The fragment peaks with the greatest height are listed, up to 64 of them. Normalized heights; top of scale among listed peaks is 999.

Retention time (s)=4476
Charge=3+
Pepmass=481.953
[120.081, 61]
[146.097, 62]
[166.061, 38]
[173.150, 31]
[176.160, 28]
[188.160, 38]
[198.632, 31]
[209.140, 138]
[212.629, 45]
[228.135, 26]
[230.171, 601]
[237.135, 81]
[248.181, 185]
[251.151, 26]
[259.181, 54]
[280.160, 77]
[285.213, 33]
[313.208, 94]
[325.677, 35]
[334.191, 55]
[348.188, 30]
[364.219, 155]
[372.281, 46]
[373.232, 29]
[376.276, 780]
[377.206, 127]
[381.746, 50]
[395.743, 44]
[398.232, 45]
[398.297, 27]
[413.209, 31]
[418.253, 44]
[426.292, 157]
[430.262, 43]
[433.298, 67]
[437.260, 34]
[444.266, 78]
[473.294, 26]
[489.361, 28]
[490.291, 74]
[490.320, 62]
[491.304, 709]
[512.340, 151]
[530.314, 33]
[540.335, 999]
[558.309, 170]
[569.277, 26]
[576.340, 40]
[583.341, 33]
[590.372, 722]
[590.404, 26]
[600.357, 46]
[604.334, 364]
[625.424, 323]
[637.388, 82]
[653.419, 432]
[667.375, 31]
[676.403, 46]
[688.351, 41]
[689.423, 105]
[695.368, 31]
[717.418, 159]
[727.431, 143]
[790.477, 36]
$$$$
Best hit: [TMT6plex]-M[Oxidation]LNIHVDK[TMT6plex]
Conf.: confident, 99%
Mods: a TMT 6/10/11-plex tag on the N-terminus, oxidation on M1 and a TMT 6/10/11-plex tag on K8; Calculated monoisotopic mass: 1442.8321 Da; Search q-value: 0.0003; Protein: WD repeat-containing protein 47 (Wdr47, Q8CGF6); Location: 264-271
Fragment assignments:
- b3-CH4SO+, 540.335
- y1+, 376.276
- y3+, 590.372
- y2+, 491.304
- intact tag, 230.171
- b4-CH4SO+, 653.419
- b3+, 604.334
- b4+, 717.418
- b2-CH4SO+, 426.292
- y4++, 364.219
- y4+, 727.431
- b1+, 377.206
- a4+, 689.423
- b2+, 490.291
- a3+, 576.340
- b5-CH4SO+, 790.477
- y2-H2O+, 473.294

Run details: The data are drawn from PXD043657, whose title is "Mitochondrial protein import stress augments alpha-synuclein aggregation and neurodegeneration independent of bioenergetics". Origin (species): Mus musculus. Protein digestion was performed with trypsin. Acquired on Orbitrap Fusion Lumos.